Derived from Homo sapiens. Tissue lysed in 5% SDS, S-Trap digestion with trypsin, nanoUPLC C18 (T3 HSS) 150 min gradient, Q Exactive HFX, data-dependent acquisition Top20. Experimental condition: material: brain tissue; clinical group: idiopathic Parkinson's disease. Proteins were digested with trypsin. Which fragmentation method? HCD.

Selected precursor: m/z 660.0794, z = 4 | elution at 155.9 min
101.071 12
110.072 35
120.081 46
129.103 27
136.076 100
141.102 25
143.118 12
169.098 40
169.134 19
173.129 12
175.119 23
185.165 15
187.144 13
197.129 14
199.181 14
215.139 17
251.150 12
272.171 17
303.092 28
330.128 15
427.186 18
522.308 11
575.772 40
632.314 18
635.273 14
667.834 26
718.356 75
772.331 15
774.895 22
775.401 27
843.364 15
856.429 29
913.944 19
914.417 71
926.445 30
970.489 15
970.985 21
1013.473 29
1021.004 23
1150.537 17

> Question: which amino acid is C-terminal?
Arginine, R.

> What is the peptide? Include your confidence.
APVDDVTLDYLTALHVAAHCGHYR (confidence 99%)

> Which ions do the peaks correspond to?
175.119 is y(1) +R; 635.273 is y(5); 772.331 is y(6) +H; 843.364 is y(7) +A; 914.417 is y(8) +A; 1013.473 is y(9) +V; 1150.537 is y(10) +H; 575.772 is y(10)²⁺; 632.314 is y(11)²⁺ +L; 667.834 is y(12)²⁺ +A; 718.356 is y(13)²⁺ +T; 774.895 is y(14)²⁺ +L; 856.429 is y(15)²⁺ +Y; 913.944 is y(16)²⁺ +D; 970.489 is y(17)²⁺ +L; 1021.004 is y(18)²⁺ +T; 169.098 is b(2) +AP; 926.445 is b(9); 141.102 is a(2); 169.134 is internal PV-CO; 187.144 is internal TL-CO; 197.129 is internal PV; 215.139 is internal TL; 251.150 is internal LH; 330.128 is internal VDD; 427.186 is internal PVDD; 110.072 is imm. H; 136.076 is imm. Y; 775.401 is y(14)²⁺ 13C; 970.985 is y(17)²⁺ 13C

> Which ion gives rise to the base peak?
What appears at m/z 136.076 is imm. Y, namely the immonium ion of tyrosine.

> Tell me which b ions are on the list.
b2 and b9.

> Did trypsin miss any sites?
No, none.